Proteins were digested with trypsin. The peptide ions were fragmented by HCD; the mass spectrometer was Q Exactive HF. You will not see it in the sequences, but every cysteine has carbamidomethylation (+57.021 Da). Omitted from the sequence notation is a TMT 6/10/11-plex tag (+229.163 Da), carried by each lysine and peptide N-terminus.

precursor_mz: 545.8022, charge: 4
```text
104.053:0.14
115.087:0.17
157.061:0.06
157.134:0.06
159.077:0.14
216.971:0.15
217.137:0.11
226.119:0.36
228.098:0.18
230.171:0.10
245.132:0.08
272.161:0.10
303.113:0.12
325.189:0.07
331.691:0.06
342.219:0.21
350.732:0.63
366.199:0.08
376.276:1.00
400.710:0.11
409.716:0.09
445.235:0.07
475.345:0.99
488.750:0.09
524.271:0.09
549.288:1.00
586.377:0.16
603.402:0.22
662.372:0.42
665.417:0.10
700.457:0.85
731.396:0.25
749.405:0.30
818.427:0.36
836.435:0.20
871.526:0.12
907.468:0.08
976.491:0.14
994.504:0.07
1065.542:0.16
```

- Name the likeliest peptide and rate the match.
  FGDLSSASAIMGNPQVK - high

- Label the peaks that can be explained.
  104.053 -> imm(M), 159.077 -> int. SA, 217.137 -> int. IM-28, 226.119 -> int. PQ, 230.171 -> intact tag, 245.132 -> int. IM, 272.161 -> int. SAI, 303.113 -> int. MGN, 325.189 -> int. PQV, 342.219 -> y4-17^2, 350.732 -> y4^2, 376.276 -> y1, 475.345 -> y2, 549.288 -> b3, 586.377 -> y3-17, 603.402 -> y3, 662.372 -> b4, 700.457 -> y4, 731.396 -> b5-18, 749.405 -> b5, 818.427 -> b6-18, 836.435 -> b6, 871.526 -> y6, 907.468 -> b7, 976.491 -> b8-18, 994.504 -> b8, 1065.542 -> b9